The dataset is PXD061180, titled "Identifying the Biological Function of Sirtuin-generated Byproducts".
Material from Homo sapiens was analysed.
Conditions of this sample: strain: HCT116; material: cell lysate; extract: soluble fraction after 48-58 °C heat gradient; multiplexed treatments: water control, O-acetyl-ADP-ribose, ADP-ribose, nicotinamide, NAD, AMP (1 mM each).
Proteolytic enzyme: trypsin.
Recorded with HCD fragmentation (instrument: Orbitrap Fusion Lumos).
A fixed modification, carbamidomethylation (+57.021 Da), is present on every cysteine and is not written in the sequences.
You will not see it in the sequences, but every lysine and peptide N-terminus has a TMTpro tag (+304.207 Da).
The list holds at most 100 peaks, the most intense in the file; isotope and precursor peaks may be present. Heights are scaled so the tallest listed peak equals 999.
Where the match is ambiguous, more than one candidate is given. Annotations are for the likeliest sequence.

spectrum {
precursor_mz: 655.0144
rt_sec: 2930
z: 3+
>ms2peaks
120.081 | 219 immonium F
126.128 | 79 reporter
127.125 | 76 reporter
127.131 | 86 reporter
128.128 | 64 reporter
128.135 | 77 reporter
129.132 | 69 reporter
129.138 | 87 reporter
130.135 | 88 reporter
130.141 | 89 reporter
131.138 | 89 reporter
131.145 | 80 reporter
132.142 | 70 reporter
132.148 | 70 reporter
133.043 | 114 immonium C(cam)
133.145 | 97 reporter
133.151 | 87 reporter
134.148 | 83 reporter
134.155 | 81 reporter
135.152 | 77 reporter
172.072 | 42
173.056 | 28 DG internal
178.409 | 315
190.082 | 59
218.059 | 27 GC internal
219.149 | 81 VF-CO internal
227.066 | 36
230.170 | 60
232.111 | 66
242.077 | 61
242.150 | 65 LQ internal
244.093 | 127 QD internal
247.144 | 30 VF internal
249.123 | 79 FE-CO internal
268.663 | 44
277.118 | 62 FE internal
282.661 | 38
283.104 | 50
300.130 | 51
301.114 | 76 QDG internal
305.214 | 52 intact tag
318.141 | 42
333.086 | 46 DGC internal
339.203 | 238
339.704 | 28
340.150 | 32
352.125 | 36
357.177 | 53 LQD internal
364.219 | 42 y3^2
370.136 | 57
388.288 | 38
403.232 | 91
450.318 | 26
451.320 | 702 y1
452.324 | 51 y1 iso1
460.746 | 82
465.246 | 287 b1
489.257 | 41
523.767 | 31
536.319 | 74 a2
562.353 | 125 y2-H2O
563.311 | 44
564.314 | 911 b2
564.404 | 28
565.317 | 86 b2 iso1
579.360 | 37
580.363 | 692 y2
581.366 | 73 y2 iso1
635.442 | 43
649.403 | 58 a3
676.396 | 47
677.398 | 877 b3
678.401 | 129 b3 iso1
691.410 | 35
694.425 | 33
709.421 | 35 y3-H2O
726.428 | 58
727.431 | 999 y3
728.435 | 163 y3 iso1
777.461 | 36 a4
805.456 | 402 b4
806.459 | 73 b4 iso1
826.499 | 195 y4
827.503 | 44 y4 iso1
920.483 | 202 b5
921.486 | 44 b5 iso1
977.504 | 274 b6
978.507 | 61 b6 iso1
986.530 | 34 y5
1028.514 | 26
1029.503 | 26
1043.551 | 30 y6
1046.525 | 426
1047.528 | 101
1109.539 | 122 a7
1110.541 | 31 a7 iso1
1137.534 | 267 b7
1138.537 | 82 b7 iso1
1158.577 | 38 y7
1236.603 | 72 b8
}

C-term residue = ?
K, lysine.

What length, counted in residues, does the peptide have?
11 residues in total.

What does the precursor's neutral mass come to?
Using (m/z − 1.00728) × 3, the mass is 1962.021 Da.

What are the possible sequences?
CVLQDGCVFEK
Assignment confidence: 0.99

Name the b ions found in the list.
b1, b2, b3, b4, b5, b6, b7 and b8.